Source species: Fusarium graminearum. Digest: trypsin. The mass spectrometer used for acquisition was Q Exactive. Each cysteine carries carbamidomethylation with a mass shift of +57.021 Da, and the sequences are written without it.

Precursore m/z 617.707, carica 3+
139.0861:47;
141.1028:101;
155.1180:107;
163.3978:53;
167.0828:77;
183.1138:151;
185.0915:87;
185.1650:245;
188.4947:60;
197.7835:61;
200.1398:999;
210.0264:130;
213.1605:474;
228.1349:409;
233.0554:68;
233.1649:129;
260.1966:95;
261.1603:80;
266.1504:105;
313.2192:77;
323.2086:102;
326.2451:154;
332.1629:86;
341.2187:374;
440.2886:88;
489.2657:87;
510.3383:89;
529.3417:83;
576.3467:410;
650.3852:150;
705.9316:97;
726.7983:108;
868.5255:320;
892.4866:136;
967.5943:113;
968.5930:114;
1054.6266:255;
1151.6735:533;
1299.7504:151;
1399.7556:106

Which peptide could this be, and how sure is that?
NLLVIFPSVSSLAHLIK
ID confidence: 99%
Could also be: none

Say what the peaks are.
{"167.0828": "internal-PS-H2O", "185.0915": "internal-PS", "185.1650": "internal-LV-CO", "200.1398": "a(2)", "213.1605": "internal-LV", "228.1349": "b(2)", "233.1649": "internal-IF-CO", "260.1966": "y(2)", "261.1603": "internal-IF", "313.2192": "a(3)", "323.2086": "b(3)-H2O", "326.2451": "internal-LLV", "332.1629": "internal-FPS", "341.2187": "b(3)", "440.2886": "b(4)", "510.3383": "y(4)", "576.3467": "y(11)^2+", "868.5255": "y(8)", "967.5943": "y(9)", "968.5930": "y(9) isotope", "1054.6266": "y(10)", "1151.6735": "y(11)"}

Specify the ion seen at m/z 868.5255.
m/z: 868.5255 | Ion: y(8) | Description: the last 8 residues (SSLAHLIK), charge 1+